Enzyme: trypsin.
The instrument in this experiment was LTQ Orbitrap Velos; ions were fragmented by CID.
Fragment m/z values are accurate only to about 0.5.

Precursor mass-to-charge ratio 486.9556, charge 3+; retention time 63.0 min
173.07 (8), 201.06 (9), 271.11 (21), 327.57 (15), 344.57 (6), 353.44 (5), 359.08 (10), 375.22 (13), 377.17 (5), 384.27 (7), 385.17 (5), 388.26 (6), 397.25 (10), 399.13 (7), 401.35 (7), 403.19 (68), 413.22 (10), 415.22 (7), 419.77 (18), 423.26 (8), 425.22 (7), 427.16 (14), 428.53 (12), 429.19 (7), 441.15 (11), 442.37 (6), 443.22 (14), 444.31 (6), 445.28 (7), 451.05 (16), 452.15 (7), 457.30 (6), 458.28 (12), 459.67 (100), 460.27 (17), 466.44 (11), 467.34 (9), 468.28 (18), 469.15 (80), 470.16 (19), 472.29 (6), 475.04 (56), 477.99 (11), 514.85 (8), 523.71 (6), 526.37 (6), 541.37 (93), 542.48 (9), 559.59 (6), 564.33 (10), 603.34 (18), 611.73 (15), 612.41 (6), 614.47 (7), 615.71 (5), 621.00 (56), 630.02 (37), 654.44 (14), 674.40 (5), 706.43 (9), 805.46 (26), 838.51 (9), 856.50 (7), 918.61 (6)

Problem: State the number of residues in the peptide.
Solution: Its length is 14 residues.

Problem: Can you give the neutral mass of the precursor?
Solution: 1457.845 Da; that is (m/z − 1.00728) times 3.

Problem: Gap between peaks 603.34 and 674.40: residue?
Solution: A difference of 71.06 is observed; it matches alanine (A), residue mass 71.04.

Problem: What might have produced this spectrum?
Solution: SILVLGTTALDTVR
Confidence: 99%

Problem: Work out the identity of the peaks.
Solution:
375.22: y3
603.34: y5
674.40: y6
388.26: y7(2+)
523.71: y10(2+)
630.02: y12(2+)
201.06: b2
413.22: b4
526.37: b5
856.50: b9
472.29: y4-H2O
621.00: y12-H2O(2+)
384.27: b8-H2O(2+)
838.51: b9-H2O
419.77: b9-H2O(2+)
173.07: a2

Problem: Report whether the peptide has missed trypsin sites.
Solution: None present.

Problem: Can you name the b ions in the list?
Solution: b2, b4, b5 and b9.

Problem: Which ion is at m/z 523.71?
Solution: The peak at m/z 523.71 comes from y10(2+), that is, the last 10 residues (LGTTALDTVR), charge 2+.

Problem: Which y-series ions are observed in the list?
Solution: y3, y5, y6, y7, y10 and y12.